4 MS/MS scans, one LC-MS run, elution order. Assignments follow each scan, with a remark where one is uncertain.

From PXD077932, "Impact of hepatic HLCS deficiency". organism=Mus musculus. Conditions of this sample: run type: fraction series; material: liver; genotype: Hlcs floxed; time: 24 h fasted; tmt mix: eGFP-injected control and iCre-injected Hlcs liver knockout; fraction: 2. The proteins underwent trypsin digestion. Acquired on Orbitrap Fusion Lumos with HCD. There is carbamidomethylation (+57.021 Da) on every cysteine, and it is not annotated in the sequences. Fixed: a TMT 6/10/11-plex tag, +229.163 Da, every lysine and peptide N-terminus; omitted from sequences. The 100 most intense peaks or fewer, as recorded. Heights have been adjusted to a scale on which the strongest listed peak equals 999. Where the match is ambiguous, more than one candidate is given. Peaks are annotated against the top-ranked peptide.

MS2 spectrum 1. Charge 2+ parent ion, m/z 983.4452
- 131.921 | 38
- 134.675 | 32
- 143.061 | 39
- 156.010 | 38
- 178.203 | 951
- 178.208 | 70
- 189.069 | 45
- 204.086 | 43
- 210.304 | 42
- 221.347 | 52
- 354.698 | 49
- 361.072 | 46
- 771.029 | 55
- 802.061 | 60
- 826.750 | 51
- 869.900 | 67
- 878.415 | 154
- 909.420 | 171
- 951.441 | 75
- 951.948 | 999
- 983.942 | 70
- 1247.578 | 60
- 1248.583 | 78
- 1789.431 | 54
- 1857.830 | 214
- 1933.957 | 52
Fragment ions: none made
Best candidate: no reliable match
Measured neutral mass: 1964.876 Da

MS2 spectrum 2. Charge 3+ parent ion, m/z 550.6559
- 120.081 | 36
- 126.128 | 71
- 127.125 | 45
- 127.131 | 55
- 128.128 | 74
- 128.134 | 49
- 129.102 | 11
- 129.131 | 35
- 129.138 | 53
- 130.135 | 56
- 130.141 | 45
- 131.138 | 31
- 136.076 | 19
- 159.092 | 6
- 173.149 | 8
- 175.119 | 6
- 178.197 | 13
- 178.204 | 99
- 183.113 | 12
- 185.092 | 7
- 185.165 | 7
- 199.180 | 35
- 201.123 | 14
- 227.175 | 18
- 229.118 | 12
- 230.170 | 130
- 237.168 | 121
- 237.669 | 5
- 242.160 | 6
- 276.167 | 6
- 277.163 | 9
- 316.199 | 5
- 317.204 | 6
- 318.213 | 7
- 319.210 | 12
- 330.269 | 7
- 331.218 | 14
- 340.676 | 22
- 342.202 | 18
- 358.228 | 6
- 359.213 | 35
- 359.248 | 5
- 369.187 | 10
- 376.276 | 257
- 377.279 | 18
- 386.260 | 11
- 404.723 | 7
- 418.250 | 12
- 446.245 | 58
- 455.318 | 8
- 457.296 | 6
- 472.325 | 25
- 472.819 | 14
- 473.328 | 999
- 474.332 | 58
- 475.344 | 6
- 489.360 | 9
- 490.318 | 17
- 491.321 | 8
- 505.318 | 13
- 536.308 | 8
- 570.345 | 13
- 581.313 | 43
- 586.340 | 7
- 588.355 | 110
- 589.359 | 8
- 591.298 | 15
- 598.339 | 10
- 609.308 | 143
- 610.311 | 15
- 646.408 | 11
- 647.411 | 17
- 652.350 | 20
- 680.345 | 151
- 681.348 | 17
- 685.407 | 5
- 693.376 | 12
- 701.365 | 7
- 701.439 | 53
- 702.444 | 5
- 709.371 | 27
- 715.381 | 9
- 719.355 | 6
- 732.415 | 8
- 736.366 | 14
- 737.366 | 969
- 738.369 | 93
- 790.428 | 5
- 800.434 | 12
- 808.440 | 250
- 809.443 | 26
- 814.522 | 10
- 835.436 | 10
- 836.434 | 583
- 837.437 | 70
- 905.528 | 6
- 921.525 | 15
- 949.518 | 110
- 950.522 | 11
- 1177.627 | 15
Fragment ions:
m/z 126.13: tag reporter
m/z 127.13: tag reporter
m/z 127.13: tag reporter
m/z 128.13: tag reporter
m/z 128.13: tag reporter
m/z 129.13: tag reporter
m/z 129.14: tag reporter
m/z 130.14: tag reporter
m/z 130.14: tag reporter
m/z 131.14: tag reporter
m/z 136.08: immonium Y
m/z 199.18: internal-IL-CO
m/z 201.12: internal-LD-CO
m/z 227.18: internal-IL
m/z 229.12: internal-LD
m/z 230.17: whole tag
m/z 237.17: y2++
m/z 237.67: y2++ M+1
m/z 331.22: a1
m/z 342.20: internal-ILD
m/z 359.21: b1
m/z 359.25: y1-NH3
m/z 376.28: y1
m/z 377.28: y1 M+1
m/z 418.25: a2
m/z 446.25: b2
m/z 455.32: y2-H2O
m/z 457.30: y6++
m/z 473.33: y2
m/z 474.33: y2 M+1
m/z 570.35: y3-H2O
m/z 581.31: a3
m/z 588.36: y3
m/z 589.36: y3 M+1
m/z 591.30: b3-H2O
m/z 609.31: b3
m/z 610.31: b3 M+1
m/z 652.35: a4
m/z 680.35: b4
m/z 681.35: b4 M+1
m/z 701.44: y4
m/z 702.44: y4 M+1
m/z 709.37: a5
m/z 719.36: b5-H2O
m/z 737.37: b5
m/z 738.37: b5 M+1
m/z 808.44: a6
m/z 809.44: a6 M+1
m/z 814.52: y5
m/z 836.43: b6
m/z 837.44: b6 M+1
m/z 921.53: a7
m/z 949.52: b7
m/z 950.52: b7 M+1
m/z 1177.63: b9
Best candidate: ESYAGVILDPK, 0.99
Modified residues: only the fixed ones; Monoisotopic mass: 1648.9442 Da; Measured neutral mass: 1648.946 Da

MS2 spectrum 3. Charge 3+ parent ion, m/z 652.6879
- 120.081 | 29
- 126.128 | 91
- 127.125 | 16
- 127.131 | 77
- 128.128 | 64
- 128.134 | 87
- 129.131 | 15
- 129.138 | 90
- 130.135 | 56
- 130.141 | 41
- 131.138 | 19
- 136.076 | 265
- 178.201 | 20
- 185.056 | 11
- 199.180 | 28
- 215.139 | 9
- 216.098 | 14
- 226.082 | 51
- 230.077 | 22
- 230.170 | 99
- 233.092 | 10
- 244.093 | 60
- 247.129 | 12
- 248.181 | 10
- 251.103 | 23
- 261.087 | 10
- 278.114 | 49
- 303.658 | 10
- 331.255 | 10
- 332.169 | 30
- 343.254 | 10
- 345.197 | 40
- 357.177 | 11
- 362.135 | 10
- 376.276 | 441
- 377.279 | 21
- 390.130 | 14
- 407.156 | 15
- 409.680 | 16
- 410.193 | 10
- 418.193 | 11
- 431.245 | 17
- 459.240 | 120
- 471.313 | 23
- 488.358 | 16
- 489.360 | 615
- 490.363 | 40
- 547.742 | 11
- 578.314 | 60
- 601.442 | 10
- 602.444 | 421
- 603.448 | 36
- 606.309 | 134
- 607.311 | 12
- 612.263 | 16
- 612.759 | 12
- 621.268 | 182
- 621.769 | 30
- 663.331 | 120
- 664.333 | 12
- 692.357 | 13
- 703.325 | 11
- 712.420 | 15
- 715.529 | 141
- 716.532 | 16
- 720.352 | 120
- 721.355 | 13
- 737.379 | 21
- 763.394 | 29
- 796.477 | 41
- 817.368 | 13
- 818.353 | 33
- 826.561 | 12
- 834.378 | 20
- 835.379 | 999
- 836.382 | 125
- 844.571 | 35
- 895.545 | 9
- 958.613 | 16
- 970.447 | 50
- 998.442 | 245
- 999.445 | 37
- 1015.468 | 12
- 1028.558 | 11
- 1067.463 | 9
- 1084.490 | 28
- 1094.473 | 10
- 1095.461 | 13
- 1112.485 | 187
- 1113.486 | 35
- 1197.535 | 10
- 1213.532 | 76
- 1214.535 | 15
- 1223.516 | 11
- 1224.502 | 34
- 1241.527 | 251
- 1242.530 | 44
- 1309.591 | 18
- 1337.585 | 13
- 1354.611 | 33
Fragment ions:
m/z 120.08: immonium F
m/z 126.13: tag reporter
m/z 127.13: tag reporter
m/z 127.13: tag reporter
m/z 128.13: tag reporter
m/z 128.13: tag reporter
m/z 129.13: tag reporter
m/z 129.14: tag reporter
m/z 130.14: tag reporter
m/z 130.14: tag reporter
m/z 131.14: tag reporter
m/z 136.08: immonium Y
m/z 216.10: internal-NE-CO
m/z 226.08: internal-NE-H2O
m/z 230.08: internal-GGD
m/z 230.17: whole tag
m/z 244.09: internal-NE
m/z 278.11: internal-YN
m/z 345.20: b1
m/z 357.18: internal-NEL
m/z 376.28: y1
m/z 377.28: y1 M+1
m/z 407.16: internal-YNE
m/z 431.25: a2
m/z 459.24: b2
m/z 489.36: y2
m/z 490.36: y2 M+1
m/z 578.31: a3
m/z 602.44: y3
m/z 603.45: y3 M+1
m/z 606.31: b3
m/z 607.31: b3 M+1
m/z 663.33: b4
m/z 664.33: b4 M+1
m/z 692.36: a5
m/z 703.33: b5-NH3
m/z 715.53: y4
m/z 716.53: y4 M+1
m/z 720.35: b5
m/z 721.36: b5 M+1
m/z 817.37: b6-H2O
m/z 818.35: b6-NH3
m/z 826.56: y5-H2O
m/z 835.38: b6
m/z 836.38: b6 M+1
m/z 844.57: y5
m/z 958.61: y6
m/z 970.45: a7
m/z 998.44: b7
m/z 999.45: b7 M+1
m/z 1084.49: a8
m/z 1094.47: b8-H2O
m/z 1095.46: b8-NH3
m/z 1112.49: b8
m/z 1113.49: b8 M+1
m/z 1213.53: a9
m/z 1214.54: a9 M+1
m/z 1223.52: b9-H2O
m/z 1224.50: b9-NH3
m/z 1241.53: b9
m/z 1242.53: b9 M+1
m/z 1337.59: b10-NH3
m/z 1354.61: b10
Best candidate: DNFGGDYNELLLK, 0.99
Modified residues: only the fixed ones; Monoisotopic mass: 1955.0406 Da; Measured neutral mass: 1955.042 Da

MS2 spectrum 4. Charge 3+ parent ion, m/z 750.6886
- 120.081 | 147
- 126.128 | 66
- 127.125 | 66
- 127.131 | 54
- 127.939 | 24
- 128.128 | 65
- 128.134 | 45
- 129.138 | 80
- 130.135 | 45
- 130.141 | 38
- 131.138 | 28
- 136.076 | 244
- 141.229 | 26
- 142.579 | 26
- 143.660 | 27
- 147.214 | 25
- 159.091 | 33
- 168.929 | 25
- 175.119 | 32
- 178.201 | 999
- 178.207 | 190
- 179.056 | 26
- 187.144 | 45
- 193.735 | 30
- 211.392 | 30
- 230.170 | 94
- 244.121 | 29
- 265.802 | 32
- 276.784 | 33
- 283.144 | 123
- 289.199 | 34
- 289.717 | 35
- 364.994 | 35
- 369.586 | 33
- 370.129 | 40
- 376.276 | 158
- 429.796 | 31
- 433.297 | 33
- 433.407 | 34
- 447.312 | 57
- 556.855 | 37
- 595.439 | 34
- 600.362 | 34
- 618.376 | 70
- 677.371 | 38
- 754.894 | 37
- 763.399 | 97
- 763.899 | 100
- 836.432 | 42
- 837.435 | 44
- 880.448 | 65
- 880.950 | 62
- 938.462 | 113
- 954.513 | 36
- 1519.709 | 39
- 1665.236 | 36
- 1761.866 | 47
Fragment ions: none made
Best candidate: not identified
Measured neutral mass: 2249.044 Da